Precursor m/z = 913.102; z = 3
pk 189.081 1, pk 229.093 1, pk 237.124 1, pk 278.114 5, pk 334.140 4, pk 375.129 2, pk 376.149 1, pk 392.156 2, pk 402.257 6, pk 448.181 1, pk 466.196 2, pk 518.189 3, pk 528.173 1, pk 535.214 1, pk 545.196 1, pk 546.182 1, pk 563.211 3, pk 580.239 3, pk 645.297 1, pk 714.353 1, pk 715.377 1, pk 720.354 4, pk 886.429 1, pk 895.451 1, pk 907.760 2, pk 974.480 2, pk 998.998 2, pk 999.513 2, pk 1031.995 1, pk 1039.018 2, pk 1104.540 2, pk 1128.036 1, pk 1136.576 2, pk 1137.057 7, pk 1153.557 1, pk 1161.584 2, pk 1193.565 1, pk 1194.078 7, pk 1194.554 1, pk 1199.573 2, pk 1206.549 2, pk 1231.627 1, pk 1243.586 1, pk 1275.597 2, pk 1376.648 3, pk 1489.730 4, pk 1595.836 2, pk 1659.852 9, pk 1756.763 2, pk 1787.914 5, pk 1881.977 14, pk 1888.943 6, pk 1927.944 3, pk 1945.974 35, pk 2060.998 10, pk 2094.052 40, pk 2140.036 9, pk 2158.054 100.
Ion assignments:
int(NN): 229.093
int(YN): 278.114
b3-H2O: 334.140
int(YNN): 392.156
y3: 402.257
b4-H2O: 448.181
b4: 466.196
b5-NH3: 563.211
b5: 580.239
y6: 715.377
y21-NH3²⁺: 1128.036
y21²⁺: 1136.576
y22²⁺: 1193.565
y10: 1206.549
y12: 1376.648
y13: 1489.730
y15: 1659.852
y16: 1787.914
y18-CH4SO: 1881.977
y17: 1888.943
y18-H2O: 1927.944
y18: 1945.974
y19: 2060.998
y20-CH4SO: 2094.052
y20-H2O: 2140.036
y20: 2158.054
Possible sequences:
1) STYNNPDGTQGLLAVSQM[+15.9949]EPTDARR, very high, 99%
Mods: oxidation on M18
Calculated mass: 2736.2773 Da
Measured neutral mass: 2736.284 Da
Stretches of unproven order: S1-Y3, G11-L12, A14-V15, S16-E19, P20-D22, A23-R25

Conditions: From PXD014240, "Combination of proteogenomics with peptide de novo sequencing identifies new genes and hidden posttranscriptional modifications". This one is from Sordaria macrospora. Conditions of this sample: strain: R19027 (wild type); genotype: wild type; genome: PRJNA391581; material: mycelium; time: 7 days; medium: BMM liquid medium; method: trypsin digestion, pH 8. The enzyme used for digestion was trypsin.